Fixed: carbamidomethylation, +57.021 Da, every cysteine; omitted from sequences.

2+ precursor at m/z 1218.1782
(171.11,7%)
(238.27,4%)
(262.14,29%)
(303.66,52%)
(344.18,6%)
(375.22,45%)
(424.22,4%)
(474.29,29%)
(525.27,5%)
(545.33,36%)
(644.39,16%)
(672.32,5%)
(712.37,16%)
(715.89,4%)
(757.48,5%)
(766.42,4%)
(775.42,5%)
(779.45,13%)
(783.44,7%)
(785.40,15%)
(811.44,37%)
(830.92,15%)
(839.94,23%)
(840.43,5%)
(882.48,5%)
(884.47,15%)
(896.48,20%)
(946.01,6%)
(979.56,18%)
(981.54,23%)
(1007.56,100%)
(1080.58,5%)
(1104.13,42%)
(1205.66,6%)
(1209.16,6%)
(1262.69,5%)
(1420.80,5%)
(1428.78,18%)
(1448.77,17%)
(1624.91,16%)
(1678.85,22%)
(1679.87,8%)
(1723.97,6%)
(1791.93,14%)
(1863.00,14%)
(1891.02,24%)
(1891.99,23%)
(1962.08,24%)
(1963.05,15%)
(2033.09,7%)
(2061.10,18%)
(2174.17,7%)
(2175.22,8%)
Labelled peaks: 171.11 -> int(VA) | 262.14 -> y2 | 344.18 -> int(TEL) | 375.22 -> y3 | 474.29 -> y4 | 545.33 -> y5 | 644.39 -> y6 | 712.37 -> b7 | 715.89 -> b15-H2O++ | 757.48 -> y7 | 766.42 -> b16-H2O++ | 775.42 -> b16++ | 811.44 -> b8 | 830.92 -> b17-H2O++ | 839.94 -> b17++ | 896.48 -> b18++ | 946.01 -> b19++ | 981.54 -> b20++ | 1007.56 -> b10 | 1104.13 -> y22++ | 1205.66 -> b12 | 1209.16 -> precursor-H2O++ | 1262.69 -> b13 | 1428.78 -> y14 | 1448.77 -> b15 | 1624.91 -> y16 | 1678.85 -> b17 | 1723.97 -> y17 | 1791.93 -> b18 | 1891.02 -> b19 | 1962.08 -> b20 | 2061.10 -> b21
Best hit: LDGAAQRVPVPTGSVTELVAVLDK
Conf.: 0.99
PTMs: none
Formula: C107H183N29O35
Calculated monoisotopic mass: 2434.3431 Da
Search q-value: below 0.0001
Source protein: Glyceraldehyde-3-phosphate dehydrogenase (gapC, Q8DVV3)
Residues: 230-253
Measured neutral mass: 2434.342 Da
Order taken from the database: L1-D2, G3-R7, P9-V10, P11-T12, S14-V15, D23-K24

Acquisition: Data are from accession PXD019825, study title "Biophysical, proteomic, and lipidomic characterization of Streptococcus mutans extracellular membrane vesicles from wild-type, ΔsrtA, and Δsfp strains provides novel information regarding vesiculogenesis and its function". Species: Streptococcus mutans serotype C. Recorded for this sample: material: cytoplasmic membrane; medium: Terleckyj defined medium; genotype: wild type. Peptides were produced with trypsin as the protease. Run on Q Exactive HF.